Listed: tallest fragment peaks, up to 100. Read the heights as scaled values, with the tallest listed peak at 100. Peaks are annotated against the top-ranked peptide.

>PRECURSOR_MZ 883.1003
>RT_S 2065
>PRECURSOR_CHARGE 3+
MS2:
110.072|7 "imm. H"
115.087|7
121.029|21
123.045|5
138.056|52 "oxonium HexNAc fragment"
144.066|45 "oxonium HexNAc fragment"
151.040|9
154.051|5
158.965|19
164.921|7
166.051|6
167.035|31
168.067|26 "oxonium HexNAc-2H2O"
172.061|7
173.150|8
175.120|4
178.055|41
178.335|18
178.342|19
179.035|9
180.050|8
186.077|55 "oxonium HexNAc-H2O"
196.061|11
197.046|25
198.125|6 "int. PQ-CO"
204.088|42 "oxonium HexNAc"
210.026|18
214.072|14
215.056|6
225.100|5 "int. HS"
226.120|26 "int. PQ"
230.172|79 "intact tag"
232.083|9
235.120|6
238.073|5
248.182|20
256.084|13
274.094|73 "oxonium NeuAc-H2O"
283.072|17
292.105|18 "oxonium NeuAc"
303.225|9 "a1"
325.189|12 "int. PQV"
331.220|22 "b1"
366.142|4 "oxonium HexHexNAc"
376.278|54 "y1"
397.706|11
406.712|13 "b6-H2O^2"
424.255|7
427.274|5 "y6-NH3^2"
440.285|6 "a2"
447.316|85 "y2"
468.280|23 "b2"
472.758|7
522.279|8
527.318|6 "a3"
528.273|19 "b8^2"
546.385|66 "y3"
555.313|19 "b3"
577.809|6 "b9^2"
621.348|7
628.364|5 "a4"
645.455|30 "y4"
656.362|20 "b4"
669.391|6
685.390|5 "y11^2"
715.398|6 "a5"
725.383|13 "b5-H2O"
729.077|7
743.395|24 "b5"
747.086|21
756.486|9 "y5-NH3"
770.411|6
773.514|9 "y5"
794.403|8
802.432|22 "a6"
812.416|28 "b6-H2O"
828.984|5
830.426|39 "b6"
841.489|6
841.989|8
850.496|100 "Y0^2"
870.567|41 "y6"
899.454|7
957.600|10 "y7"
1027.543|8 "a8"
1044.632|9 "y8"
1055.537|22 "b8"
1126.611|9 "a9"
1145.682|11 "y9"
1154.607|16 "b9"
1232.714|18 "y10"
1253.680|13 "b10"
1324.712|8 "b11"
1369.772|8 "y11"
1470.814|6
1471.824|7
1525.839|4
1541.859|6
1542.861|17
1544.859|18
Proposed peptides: {"(tmt)-THSTSSPQVVAK(tmt) and O-linked sugar of composition HexNAc1Hex1NeuAc2 (+947.323 Da), position not fixed by the fragments": 0.90}

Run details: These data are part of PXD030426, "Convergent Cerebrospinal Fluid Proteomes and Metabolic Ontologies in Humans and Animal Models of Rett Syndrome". Species listed for the study: Homo sapiens and Rattus norvegicus. Tissue lysed in 8 M urea Tris buffer with protease and phosphatase inhibitors, trypsin digested overnight, TMT labelled and pooled; analysed on Orbitrap Fusion Lumos. Enzyme used for proteolysis: trypsin. Fragmentation by HCD; spectra measured on Orbitrap Fusion Lumos.